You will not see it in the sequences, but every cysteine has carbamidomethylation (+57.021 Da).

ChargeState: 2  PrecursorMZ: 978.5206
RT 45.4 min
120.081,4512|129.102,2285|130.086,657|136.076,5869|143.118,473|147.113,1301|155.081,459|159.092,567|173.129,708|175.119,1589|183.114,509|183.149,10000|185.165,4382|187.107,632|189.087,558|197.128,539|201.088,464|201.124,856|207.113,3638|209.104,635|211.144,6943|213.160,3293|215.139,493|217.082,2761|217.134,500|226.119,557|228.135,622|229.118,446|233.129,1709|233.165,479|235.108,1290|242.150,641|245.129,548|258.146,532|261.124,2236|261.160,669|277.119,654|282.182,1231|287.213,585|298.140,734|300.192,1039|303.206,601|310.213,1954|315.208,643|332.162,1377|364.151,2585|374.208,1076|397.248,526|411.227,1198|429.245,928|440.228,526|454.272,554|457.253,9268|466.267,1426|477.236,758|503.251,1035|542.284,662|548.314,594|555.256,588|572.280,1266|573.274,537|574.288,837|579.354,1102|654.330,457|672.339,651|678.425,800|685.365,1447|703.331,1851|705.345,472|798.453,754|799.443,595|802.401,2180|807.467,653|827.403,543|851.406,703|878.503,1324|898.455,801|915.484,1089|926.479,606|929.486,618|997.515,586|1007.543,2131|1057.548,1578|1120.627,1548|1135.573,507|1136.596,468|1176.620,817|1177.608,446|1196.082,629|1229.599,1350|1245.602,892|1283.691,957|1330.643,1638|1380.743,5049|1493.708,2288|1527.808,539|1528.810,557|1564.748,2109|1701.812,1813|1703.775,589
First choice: LVSEFPYIEAEVIYGVK, probability 99%
Modifications: none | Formula: C94H142N18O27 | Mass error: -1.3 ppm | Bonds covered: 14 of 16 | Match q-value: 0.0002 | From protein: Glycerol-3-phosphate dehydrogenase (GPD2, F1NCA2) | Residues: 526-542 | Species: Gallus gallus | Residues whose order the peaks leave open: L1-V2, G15-V16
Peak labels:
120.081 Imm-F
129.102 y1-H2O
130.086 y1-NH3
136.076 Imm-Y
147.113 y1
185.165 a2
213.160 b2
282.182 b3-H2O
300.192 b3
303.206 y3
364.151 internal SEF
374.208 internal PYI
411.227 b4-H2O
466.267 y4
477.236 internal YIEA
503.251 internal PYIE
574.288 internal PYIEA
579.354 y5
678.425 y6
703.331 internal PYIEAE
807.467 y7
878.503 y8
1007.543 y9
1120.627 y10
1283.691 y11
1380.743 y12
1527.808 y13
1528.810 y13 M+1

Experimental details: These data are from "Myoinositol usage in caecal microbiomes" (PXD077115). The sample was prepared from Gallus gallus. Sample conditions: material: enrichment culture cell pellet from caecal digesta; treatment: 13C-labelled myo-inositol, 1 mM; dose: 1 mM; time: 8 hour incubation; medium: anaerobic minimal medium, 39 °C. The proteins underwent trypsin digestion. Spectra were recorded on Q Exactive HF using HCD fragmentation.